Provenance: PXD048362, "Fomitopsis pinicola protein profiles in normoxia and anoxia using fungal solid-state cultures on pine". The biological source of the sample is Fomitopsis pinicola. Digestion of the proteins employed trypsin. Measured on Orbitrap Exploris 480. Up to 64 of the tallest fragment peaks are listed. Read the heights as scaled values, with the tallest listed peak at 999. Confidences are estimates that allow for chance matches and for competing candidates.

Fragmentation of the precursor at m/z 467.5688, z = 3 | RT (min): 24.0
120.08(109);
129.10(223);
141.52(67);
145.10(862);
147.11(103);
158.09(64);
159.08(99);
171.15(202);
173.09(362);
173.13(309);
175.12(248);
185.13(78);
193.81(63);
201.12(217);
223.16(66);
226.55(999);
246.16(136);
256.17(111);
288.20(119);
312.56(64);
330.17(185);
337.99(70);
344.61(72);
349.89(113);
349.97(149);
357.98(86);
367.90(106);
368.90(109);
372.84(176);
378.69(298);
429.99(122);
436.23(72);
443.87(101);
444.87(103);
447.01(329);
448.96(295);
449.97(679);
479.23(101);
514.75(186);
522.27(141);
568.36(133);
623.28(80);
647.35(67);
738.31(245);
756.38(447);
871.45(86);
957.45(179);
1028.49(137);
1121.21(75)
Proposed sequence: TASLASNPHFEAR
Estimated confidence: confident, 99%
Next best: -
Molecular formula: C60H93N19O20 | Calculated mass: 1399.6844 Da | Precursor error: +0.1 ppm | Cleavages seen: 8 of 12 | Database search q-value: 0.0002 | Measured neutral mass: 1399.685 Da | Residues the ladder does not order: T1-A2, S3-L4, S6-N7, F10-E11
Ion assignments: 175.12 (y1+), 246.16 (y2+), 522.27 (y4+), 330.17 (y5++), 756.38 (y6+), 378.69 (y6++), 957.45 (y8+), 479.23 (y8++), 1028.49 (y9+), 514.75 (y9++), 173.09 (b2+), 158.09 (y1-NH3+), 145.10 (a2+), 120.08 (F immonium)